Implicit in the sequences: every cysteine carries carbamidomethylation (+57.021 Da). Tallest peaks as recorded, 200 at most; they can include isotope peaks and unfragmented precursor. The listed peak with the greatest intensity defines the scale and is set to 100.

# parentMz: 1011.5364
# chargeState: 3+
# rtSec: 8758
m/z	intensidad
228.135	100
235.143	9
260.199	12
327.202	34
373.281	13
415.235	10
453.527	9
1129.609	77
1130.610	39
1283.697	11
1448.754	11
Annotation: 260.199 y2 +LK | 373.281 y3 +L | 1129.609 y10 | 1448.754 y13 +GYV | 228.135 b2 +LN | 327.202 b3 +V | 1283.697 b13 | 415.235 int. VPFA | 1130.610 y10 M+1
Plausible peptides:
#1 LNVPFAVADATALTEAGYVGEDVENILLK | probable, 90%
Formula: C137H218N32O45 | Cleavages seen: 7 of 28 | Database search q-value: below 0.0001 | Order not shown by the fragments: L1-N2, P4-L13, T14-A16, G17-V19, G20-I26, L28-K29

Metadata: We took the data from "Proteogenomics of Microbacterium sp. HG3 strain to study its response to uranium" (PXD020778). The sample was sourced from Microbacterium sp. Recorded for this sample: strain: HG3. Protein digestion was performed with trypsin. Instrument | Q Exactive HF.